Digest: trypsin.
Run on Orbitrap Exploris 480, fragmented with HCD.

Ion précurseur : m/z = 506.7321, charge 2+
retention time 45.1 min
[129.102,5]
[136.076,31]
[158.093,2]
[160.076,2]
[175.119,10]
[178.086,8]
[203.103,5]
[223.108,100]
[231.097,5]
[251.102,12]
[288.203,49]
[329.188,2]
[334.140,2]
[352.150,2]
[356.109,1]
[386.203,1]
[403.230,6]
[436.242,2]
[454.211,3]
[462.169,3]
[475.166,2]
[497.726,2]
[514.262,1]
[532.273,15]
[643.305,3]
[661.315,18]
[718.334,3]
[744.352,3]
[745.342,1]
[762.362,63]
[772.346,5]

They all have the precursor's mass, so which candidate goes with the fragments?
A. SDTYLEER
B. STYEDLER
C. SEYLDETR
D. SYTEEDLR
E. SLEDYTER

D, SYTEEDLR. Matches (b and y ions) = 1 for A, 4 for B, 1 for C, 8 for D and 1 for E.

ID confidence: 0.99
Fragment matches: y1 175.119, y2 288.203, y3 403.230, y4 532.273, y5 661.315, y6 762.362, b2 251.102, b3 352.150, y1-NH3 158.093, y3-NH3 386.203, y4-H2O 514.262, y5-H2O 643.305, y6-H2O 744.352, y6-NH3 745.342, y7-H2O 2+ 454.211, b3-H2O 334.140, a2 223.108, p-H2O 2+ 497.726, int. TE-CO 203.103, int. TE 231.097, int. TEED 475.166, immonium Y 136.076